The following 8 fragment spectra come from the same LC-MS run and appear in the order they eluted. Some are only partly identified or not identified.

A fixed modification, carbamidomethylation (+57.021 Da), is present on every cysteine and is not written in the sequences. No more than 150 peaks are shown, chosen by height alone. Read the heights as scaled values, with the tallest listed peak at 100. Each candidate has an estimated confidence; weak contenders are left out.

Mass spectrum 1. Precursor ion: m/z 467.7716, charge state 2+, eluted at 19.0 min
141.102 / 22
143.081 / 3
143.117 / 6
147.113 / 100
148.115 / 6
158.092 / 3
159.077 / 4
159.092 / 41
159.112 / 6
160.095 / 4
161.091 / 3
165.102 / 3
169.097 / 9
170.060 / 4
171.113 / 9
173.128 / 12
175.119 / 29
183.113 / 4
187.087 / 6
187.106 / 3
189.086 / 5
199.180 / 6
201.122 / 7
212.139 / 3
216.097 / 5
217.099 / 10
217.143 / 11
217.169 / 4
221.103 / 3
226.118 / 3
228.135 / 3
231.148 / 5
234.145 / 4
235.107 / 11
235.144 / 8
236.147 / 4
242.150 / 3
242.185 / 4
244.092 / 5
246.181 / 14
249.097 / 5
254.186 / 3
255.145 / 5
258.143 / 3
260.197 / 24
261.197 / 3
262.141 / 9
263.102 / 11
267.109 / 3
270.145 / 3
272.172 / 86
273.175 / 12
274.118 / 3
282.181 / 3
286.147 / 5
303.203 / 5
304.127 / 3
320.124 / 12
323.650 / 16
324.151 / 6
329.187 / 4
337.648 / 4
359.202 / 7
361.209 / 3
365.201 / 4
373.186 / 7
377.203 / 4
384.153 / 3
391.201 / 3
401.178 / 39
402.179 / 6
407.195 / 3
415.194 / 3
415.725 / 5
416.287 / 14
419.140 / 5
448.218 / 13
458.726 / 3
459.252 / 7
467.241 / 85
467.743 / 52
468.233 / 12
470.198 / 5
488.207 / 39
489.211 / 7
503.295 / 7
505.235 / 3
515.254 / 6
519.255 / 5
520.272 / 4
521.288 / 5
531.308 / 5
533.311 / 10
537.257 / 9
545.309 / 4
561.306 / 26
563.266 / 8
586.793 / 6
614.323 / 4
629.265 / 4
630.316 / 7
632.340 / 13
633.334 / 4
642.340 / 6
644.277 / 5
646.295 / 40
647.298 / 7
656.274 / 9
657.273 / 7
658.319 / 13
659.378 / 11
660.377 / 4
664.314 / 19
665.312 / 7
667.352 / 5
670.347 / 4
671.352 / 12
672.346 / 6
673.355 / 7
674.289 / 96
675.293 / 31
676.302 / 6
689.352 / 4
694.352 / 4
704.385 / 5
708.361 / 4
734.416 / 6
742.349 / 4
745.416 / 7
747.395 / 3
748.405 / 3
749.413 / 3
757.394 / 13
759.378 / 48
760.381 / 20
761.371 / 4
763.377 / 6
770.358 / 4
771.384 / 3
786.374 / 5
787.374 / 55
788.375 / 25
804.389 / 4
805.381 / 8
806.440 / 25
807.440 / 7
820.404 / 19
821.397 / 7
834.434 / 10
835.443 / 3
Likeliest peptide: KFQDLGVK
Probability: 0.99
Assignments: 147.113: y1 | 148.115: y1 iso1 | 246.181: y2 | 303.203: y3 | 416.287: y4 | 519.255: b4 | 531.308: y5 | 614.323: b5-H2O | 632.340: b5 | 642.340: y6-NH3 | 659.378: y6 | 660.377: y6 iso1 | 671.352: b6-H2O | 806.440: y7 | 807.440: y7 iso1

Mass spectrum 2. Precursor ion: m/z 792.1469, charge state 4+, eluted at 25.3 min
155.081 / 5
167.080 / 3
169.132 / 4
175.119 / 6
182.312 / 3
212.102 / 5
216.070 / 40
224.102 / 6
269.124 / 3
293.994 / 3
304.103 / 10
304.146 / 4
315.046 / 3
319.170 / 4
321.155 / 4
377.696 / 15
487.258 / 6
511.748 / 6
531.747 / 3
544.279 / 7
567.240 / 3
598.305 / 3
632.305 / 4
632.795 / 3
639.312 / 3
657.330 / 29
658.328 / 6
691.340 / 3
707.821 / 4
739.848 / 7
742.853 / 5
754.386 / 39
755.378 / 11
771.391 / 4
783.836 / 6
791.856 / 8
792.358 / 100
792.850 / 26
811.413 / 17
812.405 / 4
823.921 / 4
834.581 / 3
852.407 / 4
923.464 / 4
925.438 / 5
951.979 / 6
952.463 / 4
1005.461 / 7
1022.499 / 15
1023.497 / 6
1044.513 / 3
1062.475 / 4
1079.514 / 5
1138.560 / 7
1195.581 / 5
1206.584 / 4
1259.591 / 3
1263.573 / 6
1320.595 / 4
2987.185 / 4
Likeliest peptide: GTKGP(ox)KGENGPVGPTGPVGAAGPSGPNGPP(ox)GPAGSR
Probability: 0.30
Runners-up: GTKGPKGENGP(ox)VGPTGPVGAAGPSGPNGPP(ox)GPAGSR (0.05); something else (0.65)
Assignments for the leading candidate: 155.081: int. GP | 175.119: y1 | 212.102: int. PN | 269.124: int. NGP | 319.170: y3 | 377.696: y8^2 | 487.258: y5 | 511.748: y11^2 | 531.747: y12-NH3^2 | 544.279: y6 | 598.305: b13^2 | 632.305: y14^2 | 639.312: y7-H2O | 657.330: y7 | 658.328: y7 iso1 | 754.386: y8 | 771.391: b8 | 811.413: y9 | 823.921: b18^2 | 923.464: b21^2 | 925.438: y10 | 951.979: b22^2 | 1005.461: y11-NH3 | 1022.499: y11 | 1023.497: y11 iso1 | 1062.475: y12-NH3 | 1079.514: y12 | 1138.560: b12 | 1195.581: b13 | 1206.584: b28^2 | 1263.573: y14 | 1320.595: y15

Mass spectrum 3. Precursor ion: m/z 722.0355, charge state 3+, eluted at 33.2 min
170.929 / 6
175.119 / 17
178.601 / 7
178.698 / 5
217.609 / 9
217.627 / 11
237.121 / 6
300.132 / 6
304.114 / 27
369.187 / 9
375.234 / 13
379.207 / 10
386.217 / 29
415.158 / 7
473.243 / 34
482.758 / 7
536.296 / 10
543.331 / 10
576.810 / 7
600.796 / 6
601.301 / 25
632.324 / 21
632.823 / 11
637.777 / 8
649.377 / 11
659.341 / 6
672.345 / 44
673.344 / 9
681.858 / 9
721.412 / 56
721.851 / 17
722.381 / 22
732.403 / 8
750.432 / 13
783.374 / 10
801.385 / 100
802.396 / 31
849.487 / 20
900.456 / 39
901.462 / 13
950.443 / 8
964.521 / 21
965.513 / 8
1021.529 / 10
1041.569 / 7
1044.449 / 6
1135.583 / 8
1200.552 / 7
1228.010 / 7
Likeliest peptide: HRIELTVDGNQVEAQSPNR with an M+1 precursor
Probability: 0.99
Assignments: 175.119: y1 | 300.132: int. GNQ | 369.187: y3-NH3 | 386.217: y3 | 415.158: int. DGNQ | 473.243: y4 | 482.758: b8^2 | 536.296: b4 | 601.301: y5 | 632.324: b11^2 | 632.823: b11^2 iso1 | 649.377: b5 | 672.345: y6 | 673.344: y6 iso1 | 681.858: b12^2 | 732.403: b6-H2O | 750.432: b6 | 783.374: y7-H2O | 801.385: y7 | 849.487: b7 | 900.456: y8 | 901.462: y8 iso1 | 964.521: b8 | 1021.529: b9 | 1135.583: b10

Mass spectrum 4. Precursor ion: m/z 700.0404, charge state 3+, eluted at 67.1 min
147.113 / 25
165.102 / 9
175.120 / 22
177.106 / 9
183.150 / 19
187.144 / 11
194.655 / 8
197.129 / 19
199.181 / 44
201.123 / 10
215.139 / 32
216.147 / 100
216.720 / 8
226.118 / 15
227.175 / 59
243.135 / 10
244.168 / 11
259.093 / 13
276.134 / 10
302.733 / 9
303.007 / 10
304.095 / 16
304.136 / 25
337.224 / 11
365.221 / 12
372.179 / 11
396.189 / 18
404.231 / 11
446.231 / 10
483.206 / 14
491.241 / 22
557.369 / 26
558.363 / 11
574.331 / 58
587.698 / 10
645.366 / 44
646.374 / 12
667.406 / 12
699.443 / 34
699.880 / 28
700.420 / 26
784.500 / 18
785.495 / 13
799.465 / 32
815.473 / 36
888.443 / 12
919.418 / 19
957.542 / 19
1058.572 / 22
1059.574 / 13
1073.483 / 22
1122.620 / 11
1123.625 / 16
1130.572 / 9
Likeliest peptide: no reliable match

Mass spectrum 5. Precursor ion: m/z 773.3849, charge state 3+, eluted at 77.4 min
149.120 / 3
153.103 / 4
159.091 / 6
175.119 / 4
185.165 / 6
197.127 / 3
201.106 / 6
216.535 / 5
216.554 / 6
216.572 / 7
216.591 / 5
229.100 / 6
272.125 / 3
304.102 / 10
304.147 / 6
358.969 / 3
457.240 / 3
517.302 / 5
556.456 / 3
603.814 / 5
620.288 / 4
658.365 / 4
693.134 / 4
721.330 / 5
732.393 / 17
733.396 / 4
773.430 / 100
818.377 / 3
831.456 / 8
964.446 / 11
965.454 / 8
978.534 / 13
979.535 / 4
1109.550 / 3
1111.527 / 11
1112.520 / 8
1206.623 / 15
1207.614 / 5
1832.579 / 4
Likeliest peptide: KLGVENCYFPMFVSQGALEK with an M+1 precursor
Probability: 0.90
Assignments: 201.106: int. PM-CO | 229.100: int. PM | 517.302: y5 | 603.814: y11^2 | 732.393: y7 | 733.396: y7 iso1 | 831.456: y8 | 964.446: b8 | 965.454: b8 iso1 | 978.534: y9 | 979.535: y9 iso1 | 1109.550: y10 | 1111.527: b9 | 1206.623: y11

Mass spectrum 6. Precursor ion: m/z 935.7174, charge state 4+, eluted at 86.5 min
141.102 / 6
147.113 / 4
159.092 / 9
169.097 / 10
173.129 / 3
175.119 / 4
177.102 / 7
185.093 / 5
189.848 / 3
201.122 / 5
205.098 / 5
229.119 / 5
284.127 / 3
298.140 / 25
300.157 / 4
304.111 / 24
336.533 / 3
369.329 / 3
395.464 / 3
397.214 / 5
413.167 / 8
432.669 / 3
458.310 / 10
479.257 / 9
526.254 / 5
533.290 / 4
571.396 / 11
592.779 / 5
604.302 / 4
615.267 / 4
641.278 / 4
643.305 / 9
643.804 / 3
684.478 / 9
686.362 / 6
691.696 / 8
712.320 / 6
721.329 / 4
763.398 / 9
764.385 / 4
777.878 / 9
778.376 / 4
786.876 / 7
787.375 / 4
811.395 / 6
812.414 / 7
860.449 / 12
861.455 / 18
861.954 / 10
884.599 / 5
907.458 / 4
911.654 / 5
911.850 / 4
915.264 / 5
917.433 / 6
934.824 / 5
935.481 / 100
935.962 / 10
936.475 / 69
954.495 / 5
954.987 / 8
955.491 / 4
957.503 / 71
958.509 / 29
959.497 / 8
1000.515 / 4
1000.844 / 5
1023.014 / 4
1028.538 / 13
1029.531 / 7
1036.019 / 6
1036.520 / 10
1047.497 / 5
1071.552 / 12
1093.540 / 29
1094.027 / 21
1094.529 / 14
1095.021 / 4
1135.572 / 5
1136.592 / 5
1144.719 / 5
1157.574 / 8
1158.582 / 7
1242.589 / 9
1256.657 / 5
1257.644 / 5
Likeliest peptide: RISVDDALQHPYINVWYDPAEVEAPPPQIYDK with an M+1 precursor
Probability: 0.85
Runners-up: something else (0.15)
Assignments: 147.113: y1 | 159.092: W immonium | 298.140: int. PAE | 300.157: int. DAL | 413.167: int. DPAE | 479.257: y8^2 | 526.254: int. PAEVE | 763.398: y6 | 860.449: y7 | 861.455: b15^2 | 861.954: b15^2 iso1 | 954.495: b16^2 | 957.503: y8 | 958.509: y8 iso1 | 1028.538: y9 | 1036.019: b17^2 | 1036.520: b17^2 iso1 | 1093.540: b18^2 | 1135.572: b10 | 1157.574: y10 | 1158.582: y10 iso1 | 1256.657: y11

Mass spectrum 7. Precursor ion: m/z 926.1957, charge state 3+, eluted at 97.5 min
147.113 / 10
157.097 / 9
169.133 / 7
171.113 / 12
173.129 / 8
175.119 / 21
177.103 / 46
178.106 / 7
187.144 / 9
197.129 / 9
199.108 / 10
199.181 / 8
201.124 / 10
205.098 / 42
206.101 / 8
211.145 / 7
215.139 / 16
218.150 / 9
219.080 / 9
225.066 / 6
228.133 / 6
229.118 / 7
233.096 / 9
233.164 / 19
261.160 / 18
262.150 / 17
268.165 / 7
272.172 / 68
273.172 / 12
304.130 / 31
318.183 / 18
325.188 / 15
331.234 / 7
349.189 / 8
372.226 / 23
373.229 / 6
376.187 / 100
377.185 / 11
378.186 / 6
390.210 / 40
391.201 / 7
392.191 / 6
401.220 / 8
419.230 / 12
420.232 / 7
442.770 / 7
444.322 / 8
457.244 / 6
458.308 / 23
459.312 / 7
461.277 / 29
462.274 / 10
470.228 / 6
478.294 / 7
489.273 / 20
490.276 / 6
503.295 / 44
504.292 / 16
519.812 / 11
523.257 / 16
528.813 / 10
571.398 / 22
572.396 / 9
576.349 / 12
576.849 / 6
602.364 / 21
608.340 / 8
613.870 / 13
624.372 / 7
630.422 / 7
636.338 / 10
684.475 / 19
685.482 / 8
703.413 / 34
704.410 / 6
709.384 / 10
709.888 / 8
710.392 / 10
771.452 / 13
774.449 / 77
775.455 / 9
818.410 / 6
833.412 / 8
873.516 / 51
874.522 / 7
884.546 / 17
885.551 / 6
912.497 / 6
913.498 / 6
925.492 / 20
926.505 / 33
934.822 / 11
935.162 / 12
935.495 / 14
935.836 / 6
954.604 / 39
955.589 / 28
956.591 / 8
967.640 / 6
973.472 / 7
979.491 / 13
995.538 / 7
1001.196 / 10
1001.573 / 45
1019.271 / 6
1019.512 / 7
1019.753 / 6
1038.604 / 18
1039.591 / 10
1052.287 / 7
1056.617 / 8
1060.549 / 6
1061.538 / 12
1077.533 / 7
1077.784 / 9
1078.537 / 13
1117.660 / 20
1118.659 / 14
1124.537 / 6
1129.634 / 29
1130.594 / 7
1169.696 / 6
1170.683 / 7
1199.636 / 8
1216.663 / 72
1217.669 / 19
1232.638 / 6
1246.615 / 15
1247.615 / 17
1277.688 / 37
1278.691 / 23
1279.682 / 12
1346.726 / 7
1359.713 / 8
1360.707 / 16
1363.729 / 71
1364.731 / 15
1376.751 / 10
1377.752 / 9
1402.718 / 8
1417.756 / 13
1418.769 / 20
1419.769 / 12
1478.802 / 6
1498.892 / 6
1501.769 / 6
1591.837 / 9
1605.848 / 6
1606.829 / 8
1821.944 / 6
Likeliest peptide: RIAYPLGLATLGATVCYPVQSVIIAK with an M+2 precursor
Probability: 0.99
Assignments: 147.113: y1 | 201.124: y2-NH3 | 218.150: y2 | 331.234: y3 | 442.770: b8^2 | 444.322: y4 | 478.294: b9^2 | 504.292: b4 | 519.812: b10-H2O^2 | 528.813: b10^2 | 576.349: b11-H2O^2 | 576.849: b11-H2O^2 iso1 | 613.870: b12^2 | 630.422: y6 | 771.452: b7 | 884.546: b8 | 885.551: b8 iso1 | 954.604: y9 | 955.589: b9 | 956.591: b9 iso1 | 1038.604: b10-H2O | 1039.591: b10-NH3 | 1056.617: b10 | 1117.660: y10 | 1118.659: y10 iso1 | 1169.696: b11 | 1277.688: y11 | 1278.691: y11 iso1 | 1359.713: y12-NH3 | 1360.707: y12-NH3 iso1 | 1376.751: y12 | 1377.752: y12 iso1 | 1605.848: y15

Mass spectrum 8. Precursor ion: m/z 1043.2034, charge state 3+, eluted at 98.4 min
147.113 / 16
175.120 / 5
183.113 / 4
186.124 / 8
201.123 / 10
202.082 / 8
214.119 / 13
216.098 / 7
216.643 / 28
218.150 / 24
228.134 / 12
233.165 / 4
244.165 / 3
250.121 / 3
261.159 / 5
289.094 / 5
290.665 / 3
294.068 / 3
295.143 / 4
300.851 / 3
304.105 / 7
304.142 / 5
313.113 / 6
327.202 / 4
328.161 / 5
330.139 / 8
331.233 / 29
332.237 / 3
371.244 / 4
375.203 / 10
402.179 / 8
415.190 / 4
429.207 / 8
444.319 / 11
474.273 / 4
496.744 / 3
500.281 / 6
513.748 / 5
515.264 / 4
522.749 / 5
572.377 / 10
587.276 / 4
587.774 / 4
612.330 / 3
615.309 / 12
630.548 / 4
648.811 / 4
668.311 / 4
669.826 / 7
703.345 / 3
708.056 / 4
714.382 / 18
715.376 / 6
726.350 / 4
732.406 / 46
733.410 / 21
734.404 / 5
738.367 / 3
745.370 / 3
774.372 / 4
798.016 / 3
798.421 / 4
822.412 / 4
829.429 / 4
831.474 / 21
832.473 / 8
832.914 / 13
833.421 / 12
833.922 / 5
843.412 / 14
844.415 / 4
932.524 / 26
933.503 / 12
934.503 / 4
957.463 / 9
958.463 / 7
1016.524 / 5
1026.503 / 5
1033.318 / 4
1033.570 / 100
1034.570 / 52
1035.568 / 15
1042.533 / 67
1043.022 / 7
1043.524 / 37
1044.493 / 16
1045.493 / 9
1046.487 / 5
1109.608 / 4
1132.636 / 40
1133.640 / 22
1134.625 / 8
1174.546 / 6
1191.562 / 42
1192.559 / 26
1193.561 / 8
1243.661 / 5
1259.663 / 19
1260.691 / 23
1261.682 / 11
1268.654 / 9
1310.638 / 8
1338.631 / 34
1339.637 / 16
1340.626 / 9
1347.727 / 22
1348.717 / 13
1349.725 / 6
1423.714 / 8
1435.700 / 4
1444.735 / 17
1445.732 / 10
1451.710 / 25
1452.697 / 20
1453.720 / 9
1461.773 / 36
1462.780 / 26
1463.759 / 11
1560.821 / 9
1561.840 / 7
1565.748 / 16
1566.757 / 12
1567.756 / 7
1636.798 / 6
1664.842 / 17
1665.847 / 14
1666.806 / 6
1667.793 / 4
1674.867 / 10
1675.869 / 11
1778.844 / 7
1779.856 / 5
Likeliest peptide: TLREDVENSFFLNVNSQVTTVCQILAK with an M+2 precursor
Probability: 0.99
Assignments: 147.113: y1 | 186.124: b3^2 | 201.123: y2-NH3 | 202.082: int. NS | 214.119: int. NV | 216.098: int. SQ | 218.150: y2 | 228.134: int. LN | 233.165: int. FL-CO | 261.159: int. FL | 289.094: int. CQ | 295.143: int. FF | 327.202: int. LNV | 328.161: int. NVN | 330.139: int. NSQ | 331.233: y3 | 332.237: y3 iso1 | 371.244: b3 | 375.203: int. FLN | 402.179: int. CQI | 415.190: int. NVNS | 429.207: int. VNSQ | 444.319: y4 | 474.273: int. FLNV | 500.281: b4 | 513.748: b9-H2O^2 | 515.264: int. CQIL | 522.749: b9^2 | 572.377: y5 | 587.276: b10-H2O^2 | 587.774: b10-NH3^2 | 615.309: b5 | 669.826: b11^2 | 714.382: b6 | 715.376: y6-NH3 | 726.350: b12^2 | 732.406: y6 | 733.410: y6 iso1 | 774.372: b13-H2O^2 | 829.429: y15-NH3^2 | 831.474: y7 | 832.473: y7 iso1 | 832.914: b14^2 | 833.421: b14^2 iso1 | 833.922: b14^2 iso2 | 843.412: b7 | 844.415: b7 iso1 | 932.524: y8 | 957.463: b8 | 958.463: b8 iso1 | 1033.570: y9 | 1034.570: y9 iso1 | 1035.568: y9 iso2 | 1042.533: parent^3 | 1132.636: y10 | 1133.640: y10 iso1 | 1174.546: b10-NH3 | 1191.562: b10 | 1192.559: b10 iso1 | 1193.561: b10 iso2 | 1243.661: y11-NH3 | 1260.691: y11 | 1310.638: a11 | 1338.631: b11 | 1339.637: b11 iso1 | 1347.727: y12 | 1423.714: a12 | 1444.735: y13-NH3 | 1445.732: y13-NH3 iso1 | 1451.710: b12 | 1461.773: y13 | 1462.780: y13 iso1 | 1560.821: y14 | 1565.748: b13 | 1566.757: b13 iso1 | 1567.756: b13 iso2 | 1664.842: b14 | 1665.847: b14 iso1 | 1674.867: y15 | 1675.869: y15 iso1 | 1778.844: b15 | 1779.856: b15 iso1

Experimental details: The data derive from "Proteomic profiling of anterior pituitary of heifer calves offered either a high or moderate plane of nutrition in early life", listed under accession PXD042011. Sample species: Bos taurus. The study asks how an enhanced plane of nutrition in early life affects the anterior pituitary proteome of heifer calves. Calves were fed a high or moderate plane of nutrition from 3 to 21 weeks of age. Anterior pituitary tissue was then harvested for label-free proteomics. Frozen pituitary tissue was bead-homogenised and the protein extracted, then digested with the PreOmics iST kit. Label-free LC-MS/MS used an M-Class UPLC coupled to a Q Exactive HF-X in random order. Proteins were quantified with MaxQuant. Experimental condition: material: anterior pituitary; treatment: high plane of nutrition; time: 21 weeks of age. The proteins were cleaved with trypsin. Ion dissociation was performed by HCD.